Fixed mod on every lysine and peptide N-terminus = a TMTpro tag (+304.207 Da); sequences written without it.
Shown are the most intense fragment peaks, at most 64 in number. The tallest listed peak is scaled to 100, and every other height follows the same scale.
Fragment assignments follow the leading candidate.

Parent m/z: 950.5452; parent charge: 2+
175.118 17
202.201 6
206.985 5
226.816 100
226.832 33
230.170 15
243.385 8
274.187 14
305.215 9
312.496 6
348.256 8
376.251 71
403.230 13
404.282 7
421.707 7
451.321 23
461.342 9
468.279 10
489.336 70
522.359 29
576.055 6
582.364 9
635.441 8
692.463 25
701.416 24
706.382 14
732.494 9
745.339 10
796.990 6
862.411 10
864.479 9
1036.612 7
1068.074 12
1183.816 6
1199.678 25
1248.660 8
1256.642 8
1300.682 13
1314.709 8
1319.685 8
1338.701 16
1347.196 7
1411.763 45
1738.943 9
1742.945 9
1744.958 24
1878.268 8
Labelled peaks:
451.321	y1 +K
522.359	y2 +A
635.441	y3 +L
692.463	y4 +G
1036.612	y7 +NVM
1199.678	y8 +Y
1314.709	y9 +N[Deamidated]
1411.763	y10 +P
706.382	y10^2+
376.251	b1 +A
489.336	b2 +I
701.416	b4 +PN[Deamidated]
864.479	b5 +Y
348.256	a1
461.342	a2
305.215	whole tag
Best match: AIPN[Deamidated]YNVMGLAK 99%
Modified residues: deamidation on N4 | Share of listed intensity explained: 48% | Neutral mass: 1899.076 Da | Residues whose order the peaks leave open: N6-M8

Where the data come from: Digestion enzyme: trypsin. Measurements were performed with Orbitrap Fusion Lumos as the instrument.